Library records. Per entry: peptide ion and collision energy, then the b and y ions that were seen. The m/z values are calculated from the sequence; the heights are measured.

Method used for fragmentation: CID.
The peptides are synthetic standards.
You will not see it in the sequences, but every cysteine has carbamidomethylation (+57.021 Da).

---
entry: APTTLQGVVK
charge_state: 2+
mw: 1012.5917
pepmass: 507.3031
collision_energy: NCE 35
mz: [147.113,169.097,246.181,270.145,322.211,345.250,371.193,372.734,402.271,423.258,471.785,484.277,530.330,612.335,643.414,669.357,744.461,768.425,845.509,867.493,942.562]
intensity: [2,7,8,6,3,2,4,4,19,12,100,10,27,8,32,1,33,6,39,7,1]
label: ["y1","b2","y2","b3","y6^2","y3","b4","y7^2","y4","y8^2","y9^2","b5","y5","b6","y6","b7","y7","b8","y8","b9","y9"]

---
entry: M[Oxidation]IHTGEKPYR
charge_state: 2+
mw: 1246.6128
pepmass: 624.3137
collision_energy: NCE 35
mz: [398.186,425.725,435.235,494.254,499.233,550.796,556.255,563.330,685.297,692.373,749.394,813.392,850.442,987.501,1073.508,1100.585]
intensity: [11,6,33,100,13,6,6,33,17,11,37,11,39,22,4,2]
label: ["b3","y7^2","y3","y8^2","b4","y9^2","b5","y4","b6","y5","y6","b7","y7","y8","b9","y9"]

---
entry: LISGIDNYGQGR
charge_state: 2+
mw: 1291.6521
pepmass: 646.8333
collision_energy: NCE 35
mz: [227.175,232.140,314.207,360.199,371.229,417.220,461.723,484.313,490.233,533.749,580.284,590.291,599.340,694.327,713.383,809.354,876.446,922.438,933.468,979.459,1061.526,1066.491,1118.548]
intensity: [11,7,6,5,12,32,3,15,1,100,14,9,7,20,3,63,10,10,2,19,7,76,1]
label: ["b2","y2","b3","y3","b4","y4","y8^2","b5","y9^2","y10^2","y5","y11^2","b6","y6","b7","y7","b8","y8","b9","y9","b10","y10","b11"]